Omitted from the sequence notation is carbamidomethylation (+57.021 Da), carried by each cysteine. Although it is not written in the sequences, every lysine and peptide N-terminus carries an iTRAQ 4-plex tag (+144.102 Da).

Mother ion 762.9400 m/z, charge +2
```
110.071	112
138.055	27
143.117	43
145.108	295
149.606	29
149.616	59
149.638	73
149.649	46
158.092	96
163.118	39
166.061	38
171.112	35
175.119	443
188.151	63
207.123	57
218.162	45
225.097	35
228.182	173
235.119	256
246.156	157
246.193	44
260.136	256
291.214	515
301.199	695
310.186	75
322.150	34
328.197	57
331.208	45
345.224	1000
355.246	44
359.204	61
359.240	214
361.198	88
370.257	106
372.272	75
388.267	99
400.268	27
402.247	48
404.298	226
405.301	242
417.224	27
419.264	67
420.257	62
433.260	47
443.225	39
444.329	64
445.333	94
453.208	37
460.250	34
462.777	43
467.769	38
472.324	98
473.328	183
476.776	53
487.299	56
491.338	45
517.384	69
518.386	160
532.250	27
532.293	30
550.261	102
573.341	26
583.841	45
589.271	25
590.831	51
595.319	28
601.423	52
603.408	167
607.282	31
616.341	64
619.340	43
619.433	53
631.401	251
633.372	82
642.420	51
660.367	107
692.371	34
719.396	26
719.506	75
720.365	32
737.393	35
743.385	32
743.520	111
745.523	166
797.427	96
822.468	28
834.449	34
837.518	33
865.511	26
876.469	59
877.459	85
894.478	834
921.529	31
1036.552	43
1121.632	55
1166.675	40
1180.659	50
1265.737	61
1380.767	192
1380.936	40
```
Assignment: DVKPHSLDGLR (very strong)
Modified residues: only the fixed ones
Chemical formula: C61[13C]6H113N19[15N]2O19
Calculated monoisotopic mass: 1523.8664 Da
Mass error: -0.6 ppm
Bonds covered: 10 of 10
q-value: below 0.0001
Protein: Transmembrane 9 superfamily member 1 (Tm9sf1, Q9DBU0)
Location: 183-193
Species: Mus musculus
Measured neutral mass: 1523.865 Da
Assigned peaks:
- 110.071: imm. H
- 143.117: internal GL-CO
- 145.108: cleaved tag
- 158.092: y1-NH3
- 171.112: internal GL
- 175.119: y1
- 207.123: internal PH-CO
- 225.097: internal HS
- 235.119: internal PH
- 260.136: b1
- 322.150: internal PHS
- 328.197: y3-NH3
- 331.208: a2
- 345.224: y3
- 359.204: b2
- 370.257: internal KP
- 372.272: internal VK
- 433.260: b5++
- 443.225: y4-NH3
- 453.208: internal HSLD
- 460.250: y4
- 467.769: b6-H2O++
- 476.776: b6++
- 550.261: internal PHSLD
- 583.841: y9++
- 590.831: b8++
- 603.408: a3
- 607.282: internal PHSLDG
- 619.340: b9++
- 631.401: b3
- 633.372: y10++
- 660.367: y6
- 797.427: y7
- 837.518: a5
- 865.511: b5
- 876.469: y8-H2O
- 877.459: y8-NH3
- 894.478: y8
- 1166.675: y9
- 1180.659: b8
- 1265.737: y10

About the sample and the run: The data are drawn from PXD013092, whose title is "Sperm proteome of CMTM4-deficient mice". Sample organism: Mus musculus. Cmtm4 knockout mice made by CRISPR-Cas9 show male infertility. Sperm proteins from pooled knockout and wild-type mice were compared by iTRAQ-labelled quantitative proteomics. Protein digestion was performed with trypsin. Note that the instrument was Q Exactive.